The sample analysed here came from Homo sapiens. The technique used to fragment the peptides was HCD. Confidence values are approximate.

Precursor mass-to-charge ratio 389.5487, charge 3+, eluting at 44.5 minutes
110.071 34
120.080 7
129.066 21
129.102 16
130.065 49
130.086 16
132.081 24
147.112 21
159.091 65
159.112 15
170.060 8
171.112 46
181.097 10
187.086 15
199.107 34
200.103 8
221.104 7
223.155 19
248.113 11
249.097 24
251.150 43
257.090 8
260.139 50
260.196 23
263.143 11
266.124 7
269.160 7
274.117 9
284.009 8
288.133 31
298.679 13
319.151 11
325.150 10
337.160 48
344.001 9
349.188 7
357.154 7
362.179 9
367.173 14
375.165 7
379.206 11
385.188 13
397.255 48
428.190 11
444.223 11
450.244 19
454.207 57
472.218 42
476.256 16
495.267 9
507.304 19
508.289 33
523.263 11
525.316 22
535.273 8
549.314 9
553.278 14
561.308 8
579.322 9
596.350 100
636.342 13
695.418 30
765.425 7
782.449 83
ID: PTWSVAQHLK
Assignment confidence: 99%
Mods: none
Theoretical neutral mass: 1165.6244 Da
Mass error: -0.1 ppm
Intensity explained: 76%
Protein match: Lysozyme g-like protein 2 (LYG2, Q86SG7)
Protein positions: 164-173
Organism: Homo sapiens
Measured neutral mass: 1165.624 Da
Order not shown by the fragments: P1-T2
Annotated peaks: imm H 110.071, y1-18 129.102, y1-17 130.086, y1 147.112, imm W 159.091, a2 171.112, b2-18 181.097, b2 199.107, int AQ 200.103, int HL-28 223.155, int HL 251.150, int TW-28 260.139, y2 260.196, int QH 266.124, int WS 274.117, int TW 288.133, y5(2+) 298.679, int AQH 337.160, int TWS-18 357.154, b3-18 367.173, int TWS 375.165, int QHL 379.206, b3 385.188, y3 397.255, a4 444.223, int AQHL 450.244, b4-18 454.207, b4 472.218, y8-17(2+) 476.256, y4-18 507.304, y4-17 508.289, y4 525.316, b5-18 553.278, y5-17 579.322, y5 596.350, y6 695.418, y7-17 765.425, y7 782.449